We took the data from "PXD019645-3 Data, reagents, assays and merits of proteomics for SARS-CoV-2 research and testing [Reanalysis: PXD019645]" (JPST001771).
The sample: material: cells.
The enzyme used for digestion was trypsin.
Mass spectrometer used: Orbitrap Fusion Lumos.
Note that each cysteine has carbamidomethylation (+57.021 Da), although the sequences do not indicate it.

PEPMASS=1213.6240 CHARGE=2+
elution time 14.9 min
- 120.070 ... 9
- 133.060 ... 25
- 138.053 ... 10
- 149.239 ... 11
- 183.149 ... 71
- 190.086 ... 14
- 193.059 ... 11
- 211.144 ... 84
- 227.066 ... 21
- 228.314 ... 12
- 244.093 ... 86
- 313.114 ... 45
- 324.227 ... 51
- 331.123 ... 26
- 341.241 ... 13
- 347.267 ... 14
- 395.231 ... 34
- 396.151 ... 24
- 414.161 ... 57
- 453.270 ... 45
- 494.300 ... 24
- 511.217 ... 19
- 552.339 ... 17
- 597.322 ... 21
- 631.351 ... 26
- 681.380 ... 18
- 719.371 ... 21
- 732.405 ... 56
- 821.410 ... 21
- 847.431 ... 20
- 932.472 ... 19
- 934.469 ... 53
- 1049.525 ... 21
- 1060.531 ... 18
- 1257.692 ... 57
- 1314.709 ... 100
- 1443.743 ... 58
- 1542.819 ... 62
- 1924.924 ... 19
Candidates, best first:
1. DQSTPIIEVEGPLLSDTHVTFK, 0.99
PTMs: none; Molecular formula: C108H172N26O37; Calculated mass: 2425.2377 Da; Explained intensity: 78%; Cleavages seen: 12 of 21; Neutral mass: 2425.233 Da
Matched peaks:
183.15	internal-PI-CO
211.14	internal-PI
227.07	b_2-NH3
244.09	b_2
313.11	b_3-H2O
324.23	internal-PII
331.12	b_3
395.23	y_3
414.16	b_4-H2O
453.27	internal-PIIE
494.30	y_4
511.22	b_5-H2O
552.34	internal-PIIEV
631.35	y_5
681.38	internal-PIIEVE
732.41	y_6
847.43	y_7
934.47	y_8
1257.69	y_11
1314.71	y_12
1443.74	y_13
1542.82	y_14